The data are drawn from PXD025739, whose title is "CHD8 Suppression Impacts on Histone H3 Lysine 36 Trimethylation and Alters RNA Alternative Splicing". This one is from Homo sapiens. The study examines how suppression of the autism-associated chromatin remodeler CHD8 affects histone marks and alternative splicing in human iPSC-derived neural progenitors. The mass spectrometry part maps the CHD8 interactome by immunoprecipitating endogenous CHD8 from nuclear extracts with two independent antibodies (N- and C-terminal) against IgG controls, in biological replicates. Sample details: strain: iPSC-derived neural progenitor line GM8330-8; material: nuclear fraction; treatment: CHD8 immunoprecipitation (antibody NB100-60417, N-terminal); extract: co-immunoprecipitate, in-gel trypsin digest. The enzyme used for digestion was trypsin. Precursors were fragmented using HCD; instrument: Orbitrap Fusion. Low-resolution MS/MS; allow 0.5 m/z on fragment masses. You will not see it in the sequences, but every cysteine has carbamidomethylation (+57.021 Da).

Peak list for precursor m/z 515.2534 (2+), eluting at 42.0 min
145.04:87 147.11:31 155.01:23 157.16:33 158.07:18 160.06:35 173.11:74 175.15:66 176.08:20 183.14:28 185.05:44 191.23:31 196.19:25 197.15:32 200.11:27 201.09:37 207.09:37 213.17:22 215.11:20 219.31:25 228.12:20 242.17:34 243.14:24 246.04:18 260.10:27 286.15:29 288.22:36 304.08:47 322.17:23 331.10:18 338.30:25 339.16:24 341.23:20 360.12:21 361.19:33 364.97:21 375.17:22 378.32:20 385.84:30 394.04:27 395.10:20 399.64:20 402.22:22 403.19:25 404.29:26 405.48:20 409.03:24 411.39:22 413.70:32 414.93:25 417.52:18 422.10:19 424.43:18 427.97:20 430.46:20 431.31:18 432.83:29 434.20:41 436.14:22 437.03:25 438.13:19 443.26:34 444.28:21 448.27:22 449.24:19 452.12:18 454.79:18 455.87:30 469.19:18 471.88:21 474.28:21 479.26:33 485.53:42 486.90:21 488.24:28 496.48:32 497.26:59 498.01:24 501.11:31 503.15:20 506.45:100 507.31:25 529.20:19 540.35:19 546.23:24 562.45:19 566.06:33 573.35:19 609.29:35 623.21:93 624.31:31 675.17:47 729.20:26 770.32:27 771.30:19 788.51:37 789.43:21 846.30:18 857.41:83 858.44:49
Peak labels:
* 145.04 = a2
* 155.01 = b2-H2O
* 173.11 = b2
* 175.15 = y1
* 260.10 = b3
* 385.84 = y6^2+
* 403.19 = y3
* 506.45 = prec-H2O^2+
* 609.29 = b6-H2O
* 623.21 = y5
* 624.31 = y5 iso1
* 770.32 = y6
* 857.41 = y7
* 858.44 = y7 iso1
Candidates, best first:
#1 TASFGYLDR	very high, 98%
Chemical formula: C46H68N12O15
Error: -0.4 ppm
Share of listed intensity explained: 25%
Backbone bonds with an ion: 5 of 8
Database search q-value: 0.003
Protein: DENN domain-containing protein 2B (DENND2B, P78524)
Species: Homo sapiens
Measured neutral mass: 1028.492 Da
Order not fixed by the main ion series: T1-A2, G5-Y6, L7-D8